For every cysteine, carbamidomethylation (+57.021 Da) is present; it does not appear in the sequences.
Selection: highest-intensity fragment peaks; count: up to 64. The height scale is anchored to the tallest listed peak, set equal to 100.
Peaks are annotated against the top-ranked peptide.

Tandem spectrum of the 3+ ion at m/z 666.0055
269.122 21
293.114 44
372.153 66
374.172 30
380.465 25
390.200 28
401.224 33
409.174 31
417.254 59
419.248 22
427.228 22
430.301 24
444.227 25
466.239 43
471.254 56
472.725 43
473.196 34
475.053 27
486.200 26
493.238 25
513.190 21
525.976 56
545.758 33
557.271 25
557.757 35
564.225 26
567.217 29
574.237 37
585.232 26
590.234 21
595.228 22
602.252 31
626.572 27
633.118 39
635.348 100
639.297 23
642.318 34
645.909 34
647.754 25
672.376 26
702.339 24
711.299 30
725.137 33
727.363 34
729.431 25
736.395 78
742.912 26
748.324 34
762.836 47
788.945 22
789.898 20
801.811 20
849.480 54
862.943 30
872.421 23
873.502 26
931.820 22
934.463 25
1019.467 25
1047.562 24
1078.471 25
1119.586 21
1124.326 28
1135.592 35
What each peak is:
635.35	y5
736.40	y6 +T
849.48	y7 +L
748.32	b7
471.25	y4-NH3
602.25	b6-H2O
372.15	int QDAG
Suggested sequence: FQDAGTQITNALTFAIER
Assignment confidence: 90%
PTMs: none | Theoretical neutral mass: 1995.0062 Da | Share of listed intensity explained: 20% | Bonds covered: 4 of 17 | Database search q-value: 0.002 | Neutral mass: 1994.995 Da | Residues whose order the peaks leave open: F1-Q7, I8-A11, F14-R18

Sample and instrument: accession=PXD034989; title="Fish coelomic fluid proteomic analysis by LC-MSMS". Cleavage enzyme: trypsin. Instrument used: timsTOF Pro.